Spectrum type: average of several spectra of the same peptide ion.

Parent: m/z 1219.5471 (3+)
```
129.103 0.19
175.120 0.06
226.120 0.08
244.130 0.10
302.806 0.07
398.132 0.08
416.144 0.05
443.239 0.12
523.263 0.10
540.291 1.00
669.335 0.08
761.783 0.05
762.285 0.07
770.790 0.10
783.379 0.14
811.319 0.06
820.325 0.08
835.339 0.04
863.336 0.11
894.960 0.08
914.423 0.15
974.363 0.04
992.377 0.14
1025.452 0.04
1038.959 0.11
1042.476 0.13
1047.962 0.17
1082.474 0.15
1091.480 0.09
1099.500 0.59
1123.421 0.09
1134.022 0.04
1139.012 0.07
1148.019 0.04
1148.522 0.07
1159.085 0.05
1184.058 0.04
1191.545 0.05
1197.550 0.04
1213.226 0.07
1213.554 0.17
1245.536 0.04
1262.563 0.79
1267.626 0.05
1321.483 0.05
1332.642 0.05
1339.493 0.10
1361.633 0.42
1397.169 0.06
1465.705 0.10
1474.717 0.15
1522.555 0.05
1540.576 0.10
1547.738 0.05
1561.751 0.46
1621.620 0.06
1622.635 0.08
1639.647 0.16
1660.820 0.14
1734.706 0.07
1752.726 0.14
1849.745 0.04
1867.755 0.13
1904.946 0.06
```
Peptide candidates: {"EGNDFYHEMTDSN[Deamidated]VIDKVSLVYGQMNEPPGNR": 0.99}
Elemental formula: C156H234N42O56S2
Matched intensity: 69%
Protein: ATP synthase subunit beta (atpD, P0ABB4)
Species: Escherichia coli
Order taken from the database: E1-D4, F5-H7, T10-D11, S12-D16, P29-N31
Labelled peaks:
175.120,y1
244.130,int DK
398.132,b4-H2O
416.144,b4
443.239,y4
523.263,y5-NH3
540.291,y5
669.335,y6
783.379,y7
835.339,a7
863.336,b7
894.960,y16++
914.423,y8
974.363,b8-H2O
992.377,b8
1025.452,y9-NH3
1042.476,y9
1082.474,y10-NH3
1099.500,y10
1123.421,b9
1148.522,b20++
1213.554,parent-H2O+++
1245.536,y11-NH3
1262.563,y11
1267.626,y23++
1321.483,b11-H2O
1339.493,b11
1361.633,y12
1474.717,y13
1561.751,y14
1660.820,y15

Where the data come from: The sample was prepared from Escherichia coli. Ions fragmented via HCD.